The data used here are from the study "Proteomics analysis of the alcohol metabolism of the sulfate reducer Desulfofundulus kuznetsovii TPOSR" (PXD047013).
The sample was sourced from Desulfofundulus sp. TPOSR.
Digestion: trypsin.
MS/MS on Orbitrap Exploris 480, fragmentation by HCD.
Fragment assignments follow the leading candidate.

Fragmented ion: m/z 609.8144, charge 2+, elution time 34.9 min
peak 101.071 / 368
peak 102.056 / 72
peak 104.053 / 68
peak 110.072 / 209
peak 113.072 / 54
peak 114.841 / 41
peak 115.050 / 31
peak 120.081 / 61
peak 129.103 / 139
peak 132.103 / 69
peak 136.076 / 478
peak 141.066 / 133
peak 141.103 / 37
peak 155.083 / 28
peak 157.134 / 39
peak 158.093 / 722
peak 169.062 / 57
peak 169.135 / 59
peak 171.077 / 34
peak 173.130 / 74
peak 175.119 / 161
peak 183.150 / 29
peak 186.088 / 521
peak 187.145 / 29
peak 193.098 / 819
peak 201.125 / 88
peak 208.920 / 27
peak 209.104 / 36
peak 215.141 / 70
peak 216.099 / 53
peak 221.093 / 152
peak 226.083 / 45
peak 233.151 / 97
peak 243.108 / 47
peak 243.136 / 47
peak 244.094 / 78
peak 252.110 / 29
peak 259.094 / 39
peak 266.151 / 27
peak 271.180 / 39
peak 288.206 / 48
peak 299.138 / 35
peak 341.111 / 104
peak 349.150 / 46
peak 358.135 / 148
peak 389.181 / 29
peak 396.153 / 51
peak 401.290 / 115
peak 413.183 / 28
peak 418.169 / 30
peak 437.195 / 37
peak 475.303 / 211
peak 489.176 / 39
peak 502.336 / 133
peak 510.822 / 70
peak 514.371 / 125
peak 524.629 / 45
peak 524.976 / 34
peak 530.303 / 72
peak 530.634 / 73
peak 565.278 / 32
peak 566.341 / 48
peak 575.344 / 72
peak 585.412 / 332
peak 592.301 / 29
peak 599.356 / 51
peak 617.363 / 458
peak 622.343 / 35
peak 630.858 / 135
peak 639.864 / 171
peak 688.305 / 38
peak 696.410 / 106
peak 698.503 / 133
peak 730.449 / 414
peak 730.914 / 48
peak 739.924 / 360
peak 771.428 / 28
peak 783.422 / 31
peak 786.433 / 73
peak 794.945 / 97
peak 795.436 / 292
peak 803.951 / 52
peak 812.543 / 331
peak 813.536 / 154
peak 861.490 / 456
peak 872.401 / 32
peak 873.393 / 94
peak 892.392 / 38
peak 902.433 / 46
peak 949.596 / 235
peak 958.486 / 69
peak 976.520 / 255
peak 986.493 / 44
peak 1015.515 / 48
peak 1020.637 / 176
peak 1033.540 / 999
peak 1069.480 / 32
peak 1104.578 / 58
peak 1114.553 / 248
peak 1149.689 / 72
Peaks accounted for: immonium M (104.053); y1 (132.103); a2 (158.093); b2-NH3 (169.062); b2 (186.088); y2-H2O (215.141); b3-NH3 (226.083); y2 (233.151); b3 (243.108); internal AGD (244.094); b4-NH3 (341.111); b4 (358.135); b8^2 (437.195); b5 (489.176); y4 (502.336); y5-H2O (599.356); y5 (617.363); y6 (730.449); y7 (861.490); b8 (873.393); y8 (976.520); y9 (1033.540); y10 (1104.578)
Peptide call: NAGDMIDRLTL (very strong, 99%)
Monoisotopic mass: 1217.6074 Da
Mass error: +5.6 ppm
Cleavages seen: 10 of 10
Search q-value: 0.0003
Precursor neutral mass: 1217.614 Da
Specificity: one end was not made by the enzyme
Order taken from the database: none